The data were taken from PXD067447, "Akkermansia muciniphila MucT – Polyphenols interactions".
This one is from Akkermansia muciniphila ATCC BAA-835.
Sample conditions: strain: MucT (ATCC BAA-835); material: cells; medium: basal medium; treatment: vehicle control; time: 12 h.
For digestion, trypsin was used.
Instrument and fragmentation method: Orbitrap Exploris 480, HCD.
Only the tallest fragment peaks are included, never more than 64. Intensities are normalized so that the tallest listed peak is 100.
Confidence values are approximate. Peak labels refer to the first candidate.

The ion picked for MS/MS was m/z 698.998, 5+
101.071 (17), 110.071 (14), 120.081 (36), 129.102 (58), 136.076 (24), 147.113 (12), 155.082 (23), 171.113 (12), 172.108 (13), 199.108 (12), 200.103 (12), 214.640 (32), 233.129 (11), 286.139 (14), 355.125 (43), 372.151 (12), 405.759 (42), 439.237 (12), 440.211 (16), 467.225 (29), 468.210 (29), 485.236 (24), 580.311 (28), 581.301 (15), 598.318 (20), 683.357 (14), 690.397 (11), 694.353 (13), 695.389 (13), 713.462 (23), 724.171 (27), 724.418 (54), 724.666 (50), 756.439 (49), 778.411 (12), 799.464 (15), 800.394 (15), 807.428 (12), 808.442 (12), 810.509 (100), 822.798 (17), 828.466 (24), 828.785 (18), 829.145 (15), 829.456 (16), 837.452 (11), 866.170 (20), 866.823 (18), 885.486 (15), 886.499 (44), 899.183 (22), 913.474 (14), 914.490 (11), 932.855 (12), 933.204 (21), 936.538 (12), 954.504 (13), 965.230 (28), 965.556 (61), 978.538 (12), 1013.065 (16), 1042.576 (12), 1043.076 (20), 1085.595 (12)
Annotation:
* 147.113 = y(1) +K
* 713.462 = y(7)
* 810.509 = y(8) +P
* 405.759 = y(8)^2
* 828.466 = y(22)^3
* 866.170 = y(23)^3 +I
* 899.183 = y(24)^3 +V
* 932.855 = y(25)^3 +T
* 965.230 = y(26)^3 +P
* 200.103 = b(2) +QA
* 372.151 = b(4) +GD
* 485.236 = b(5) +L
* 598.318 = b(6) +L
* 129.102 = y(1)-H2O
* 355.125 = b(4)-NH3
* 467.225 = b(5)-H2O
* 468.210 = b(5)-NH3
* 580.311 = b(6)-H2O
* 581.301 = b(6)-NH3
* 778.411 = b(8)-H2O
* 101.071 = a(1)
* 172.108 = a(2)
* 695.389 = p-H2O^5
* 155.082 = internal PG
* 171.113 = internal PT-CO
* 199.108 = internal PT
* 286.139 = internal GDL
* 120.081 = imm. F
* 136.076 = imm. Y
* 965.556 = y(26)^3 M+1
Candidate: QAGDLLPTVITVYKDKSFSFITKQPPGSVLLK (90%)
Chemical formula: C163H264N38O46; Matched intensity: 55%; Bonds covered: 11 of 31; Measured neutral mass: 3489.954 Da